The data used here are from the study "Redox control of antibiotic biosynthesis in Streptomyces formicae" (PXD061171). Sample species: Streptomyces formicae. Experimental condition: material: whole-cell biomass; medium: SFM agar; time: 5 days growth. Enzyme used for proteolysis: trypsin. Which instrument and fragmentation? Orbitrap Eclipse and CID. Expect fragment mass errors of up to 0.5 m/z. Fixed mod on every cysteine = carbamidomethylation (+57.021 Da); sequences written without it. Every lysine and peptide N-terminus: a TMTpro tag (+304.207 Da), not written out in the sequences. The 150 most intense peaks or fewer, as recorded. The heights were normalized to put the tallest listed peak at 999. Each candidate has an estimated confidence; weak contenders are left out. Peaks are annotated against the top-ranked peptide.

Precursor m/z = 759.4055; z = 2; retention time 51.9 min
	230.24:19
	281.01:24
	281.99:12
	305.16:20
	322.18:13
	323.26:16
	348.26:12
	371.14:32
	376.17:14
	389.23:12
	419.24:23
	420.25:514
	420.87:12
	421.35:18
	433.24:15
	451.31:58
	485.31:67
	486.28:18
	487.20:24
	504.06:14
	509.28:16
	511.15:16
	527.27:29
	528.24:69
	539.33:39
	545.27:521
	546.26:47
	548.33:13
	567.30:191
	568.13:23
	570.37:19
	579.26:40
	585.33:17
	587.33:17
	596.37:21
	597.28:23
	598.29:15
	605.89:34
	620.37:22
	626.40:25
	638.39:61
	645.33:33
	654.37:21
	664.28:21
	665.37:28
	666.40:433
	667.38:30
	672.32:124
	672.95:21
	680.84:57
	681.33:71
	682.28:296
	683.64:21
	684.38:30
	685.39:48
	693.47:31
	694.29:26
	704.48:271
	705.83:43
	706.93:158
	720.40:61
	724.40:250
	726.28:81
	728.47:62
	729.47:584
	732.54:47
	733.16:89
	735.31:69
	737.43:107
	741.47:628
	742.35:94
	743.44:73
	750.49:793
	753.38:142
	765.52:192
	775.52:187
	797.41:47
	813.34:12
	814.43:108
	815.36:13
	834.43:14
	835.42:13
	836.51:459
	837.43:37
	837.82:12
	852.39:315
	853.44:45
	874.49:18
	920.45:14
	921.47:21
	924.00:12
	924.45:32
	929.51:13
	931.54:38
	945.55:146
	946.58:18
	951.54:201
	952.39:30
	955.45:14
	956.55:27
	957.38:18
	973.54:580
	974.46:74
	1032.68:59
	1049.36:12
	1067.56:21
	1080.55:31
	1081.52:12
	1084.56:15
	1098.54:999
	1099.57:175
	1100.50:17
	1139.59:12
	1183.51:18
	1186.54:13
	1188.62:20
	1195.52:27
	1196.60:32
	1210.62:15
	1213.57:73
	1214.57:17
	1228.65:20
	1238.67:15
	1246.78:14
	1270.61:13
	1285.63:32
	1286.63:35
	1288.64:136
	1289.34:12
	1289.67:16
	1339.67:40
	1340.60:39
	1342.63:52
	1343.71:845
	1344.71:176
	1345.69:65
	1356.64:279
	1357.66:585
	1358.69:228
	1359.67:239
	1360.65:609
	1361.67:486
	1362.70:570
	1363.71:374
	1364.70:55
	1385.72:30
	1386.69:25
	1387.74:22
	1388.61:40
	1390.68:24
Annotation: [(545.27, "y5"), (682.28, "y6"), (753.38, "y7"), (852.39, "y8"), (951.54, "y9"), (1098.54, "y10"), (420.25, "b1"), (567.30, "b2"), (666.40, "b3"), (765.52, "b4"), (836.51, "b5"), (973.54, "b6"), (1228.65, "b9"), (1343.71, "b10"), (672.32, "b10(2+)"), (527.27, "y5-H2O"), (528.24, "y5-NH3"), (664.28, "y6-H2O"), (665.37, "y6-NH3"), (735.31, "y7-H2O"), (1080.55, "y10-H2O"), (539.33, "a2"), (638.39, "a3"), (737.43, "a4"), (945.55, "a6"), (750.49, "prec-H2O(2+)"), (546.26, "y5 13C"), (568.13, "b2 13C"), (667.38, "b3 13C"), (837.43, "b5 13C"), (853.44, "y8 13C"), (952.39, "y9 13C"), (974.46, "b6 13C"), (1099.57, "y10 13C"), (1344.71, "b10 13C")]
Best match: DFVVAHPSADR
Assignment confidence: 99%
Modifications: only the fixed ones
Theoretical neutral mass: 1516.7959 Da
Mass error: +0.4 ppm
Intensity explained: 48%
Backbone bonds with an ion: 8 of 10
Observed mass: 1516.796 Da